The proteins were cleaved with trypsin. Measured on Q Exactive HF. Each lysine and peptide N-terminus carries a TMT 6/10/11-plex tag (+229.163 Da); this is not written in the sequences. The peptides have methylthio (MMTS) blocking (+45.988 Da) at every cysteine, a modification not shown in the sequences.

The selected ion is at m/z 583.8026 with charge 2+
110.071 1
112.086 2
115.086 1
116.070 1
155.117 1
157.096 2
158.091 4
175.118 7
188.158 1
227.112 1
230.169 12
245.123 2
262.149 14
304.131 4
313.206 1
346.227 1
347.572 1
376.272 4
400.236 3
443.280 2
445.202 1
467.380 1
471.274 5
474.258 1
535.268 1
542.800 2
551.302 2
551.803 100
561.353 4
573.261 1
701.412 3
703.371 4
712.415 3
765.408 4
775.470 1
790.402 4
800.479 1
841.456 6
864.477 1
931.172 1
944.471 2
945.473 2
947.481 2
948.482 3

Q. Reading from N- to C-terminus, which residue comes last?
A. Arginine (R)

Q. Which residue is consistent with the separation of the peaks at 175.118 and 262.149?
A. Difference 87.031, in line with serine (S) (residue mass 87.032).

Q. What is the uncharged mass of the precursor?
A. By the relation M = (m/z − 1.00728) × 2, M is 1165.591 Da.

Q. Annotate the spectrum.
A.
  175.118 y1 +R
  262.149 y2 +S
  703.371 y6
  790.402 y7 +S
  535.268 b3 +M(ox)SA
  158.091 y1-NH3
  245.123 y2-NH3
  400.236 b2-CH4SO
  471.274 b3-CH4SO
  712.415 b5-CH4SO
  841.456 b6-CH4SO
  551.803 parent-CH4SO^2+
  112.086 immonium R-NH3
  230.169 tag ion

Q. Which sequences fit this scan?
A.
- M(ox)SALQESR, 0.99

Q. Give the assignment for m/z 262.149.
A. m/z 262.149 corresponds to y2, i.e. the last 2 residues (SR), charge 1+.